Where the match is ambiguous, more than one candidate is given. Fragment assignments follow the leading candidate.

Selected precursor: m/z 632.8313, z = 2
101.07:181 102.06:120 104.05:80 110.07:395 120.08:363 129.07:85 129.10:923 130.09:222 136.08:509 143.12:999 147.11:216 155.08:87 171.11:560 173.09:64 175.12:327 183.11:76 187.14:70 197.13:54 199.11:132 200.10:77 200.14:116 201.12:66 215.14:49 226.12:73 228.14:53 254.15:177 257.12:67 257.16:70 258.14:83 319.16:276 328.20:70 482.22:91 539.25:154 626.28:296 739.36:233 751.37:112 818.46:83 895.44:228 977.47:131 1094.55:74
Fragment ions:
147.11 → y1 +K
319.16 → y2 +D[+57.0215]
482.22 → y3 +Y
539.25 → y4 +G
626.28 → y5 +S
739.36 → y6 +L
895.44 → y8 +GV
1094.55 → y11 +AGA
171.11 → b2 +AV
129.10 → y1-H2O
130.09 → y1-NH3
143.12 → a2
101.07 → internal-AG-CO
129.07 → internal-AG
183.11 → internal-LS-H2O
200.10 → internal-AGA
201.12 → internal-LS
228.14 → internal-VAG
257.12 → internal-AGAG
258.14 → internal-LSG
136.08 → Imm-Y
Likeliest peptide: AVAGAGVLSGYD[+57.0215]K
Reliability: 90%
Modified residues: carbamidomethylation on D12
Calculated mass: 1263.6459 Da
Intensity explained: 68%
Backbone bonds with an ion: 8 of 12
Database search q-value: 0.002
Protein match: ADP,ATP carrier protein 1, mitochondrial (AAC1, P31167)
Protein positions: 354-366
Observed mass: 1263.648 Da

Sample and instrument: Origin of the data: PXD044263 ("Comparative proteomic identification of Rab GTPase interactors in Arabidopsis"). Organism: Arabidopsis thaliana. Experimental condition: strain: Col-0; material: roots; treatment: naphthyl acetic acid; dose: 5 µM; time: 3 days after treatment (17 days growth); medium: 0.3x Murashige and Skoog, 1% sucrose, liquid; extract: anti-GFP co-immunoprecipitation of crosslinked microsomes. Protein digestion was performed with trypsin. Measured on Q Exactive.